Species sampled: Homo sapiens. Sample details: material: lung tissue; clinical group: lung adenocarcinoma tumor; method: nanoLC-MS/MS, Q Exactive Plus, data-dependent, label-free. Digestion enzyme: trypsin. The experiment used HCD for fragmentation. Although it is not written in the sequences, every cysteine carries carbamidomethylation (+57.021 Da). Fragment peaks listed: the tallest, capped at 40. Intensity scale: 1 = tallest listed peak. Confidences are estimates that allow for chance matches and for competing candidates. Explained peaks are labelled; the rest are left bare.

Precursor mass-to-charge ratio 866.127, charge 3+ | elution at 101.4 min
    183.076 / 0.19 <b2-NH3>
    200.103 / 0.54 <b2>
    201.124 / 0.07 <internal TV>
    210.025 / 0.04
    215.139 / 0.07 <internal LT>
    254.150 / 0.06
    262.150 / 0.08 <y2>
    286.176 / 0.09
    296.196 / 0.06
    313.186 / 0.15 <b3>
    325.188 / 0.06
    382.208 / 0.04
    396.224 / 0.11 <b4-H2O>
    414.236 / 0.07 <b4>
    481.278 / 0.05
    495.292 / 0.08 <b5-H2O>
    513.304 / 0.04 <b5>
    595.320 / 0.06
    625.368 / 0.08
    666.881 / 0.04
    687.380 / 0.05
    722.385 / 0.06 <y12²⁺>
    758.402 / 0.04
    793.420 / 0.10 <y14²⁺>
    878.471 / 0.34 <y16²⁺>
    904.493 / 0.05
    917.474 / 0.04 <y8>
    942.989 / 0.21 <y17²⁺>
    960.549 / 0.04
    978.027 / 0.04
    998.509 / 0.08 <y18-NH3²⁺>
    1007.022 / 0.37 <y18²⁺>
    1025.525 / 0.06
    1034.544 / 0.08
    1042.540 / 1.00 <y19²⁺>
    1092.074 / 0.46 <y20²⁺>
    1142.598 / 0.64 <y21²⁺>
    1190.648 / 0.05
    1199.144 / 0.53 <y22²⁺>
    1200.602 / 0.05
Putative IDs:
* AQLTVAQEGLAALRQELQGVEESR | 90%
Formula: C109H186N34O39 | Bonds covered: 11 of 23 | Species: Homo sapiens | Order not fixed by the main ion series: A1-Q2, G9-L10, L13-E16, L17-E22, S23-R24